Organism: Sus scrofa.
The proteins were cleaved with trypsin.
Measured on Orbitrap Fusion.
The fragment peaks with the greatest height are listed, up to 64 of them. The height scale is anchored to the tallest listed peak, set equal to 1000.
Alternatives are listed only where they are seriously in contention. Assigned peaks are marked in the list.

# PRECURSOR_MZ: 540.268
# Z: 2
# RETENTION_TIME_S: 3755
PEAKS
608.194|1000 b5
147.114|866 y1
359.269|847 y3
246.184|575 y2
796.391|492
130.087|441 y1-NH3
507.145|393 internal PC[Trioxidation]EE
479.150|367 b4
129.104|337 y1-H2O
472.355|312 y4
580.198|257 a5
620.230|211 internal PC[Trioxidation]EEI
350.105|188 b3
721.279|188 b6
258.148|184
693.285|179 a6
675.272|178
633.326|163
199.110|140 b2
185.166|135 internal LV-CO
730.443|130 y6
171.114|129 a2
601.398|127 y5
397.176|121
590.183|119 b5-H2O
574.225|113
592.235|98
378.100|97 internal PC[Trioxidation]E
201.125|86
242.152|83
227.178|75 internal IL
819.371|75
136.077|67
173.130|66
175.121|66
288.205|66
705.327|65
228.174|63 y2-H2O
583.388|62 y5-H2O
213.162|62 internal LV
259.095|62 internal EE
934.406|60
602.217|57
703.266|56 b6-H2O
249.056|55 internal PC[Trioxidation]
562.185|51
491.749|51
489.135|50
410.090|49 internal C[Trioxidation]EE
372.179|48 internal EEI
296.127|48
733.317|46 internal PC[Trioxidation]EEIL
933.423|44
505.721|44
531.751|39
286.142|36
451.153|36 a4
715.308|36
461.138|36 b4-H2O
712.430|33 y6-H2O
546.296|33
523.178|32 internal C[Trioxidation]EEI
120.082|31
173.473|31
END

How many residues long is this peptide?
The peptide has 9 residues.

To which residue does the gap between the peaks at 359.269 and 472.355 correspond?
Gap: 113.086 | Match: leucine or isoleucine (L/I) | Residue mass: 113.084

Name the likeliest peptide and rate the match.
TPC[Trioxidation]EEILVK [highly likely, 85%]

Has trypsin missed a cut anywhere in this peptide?
None.

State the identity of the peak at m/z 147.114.
The m/z 147.114 peak is y1, meaning the last residue (K), charge 1+.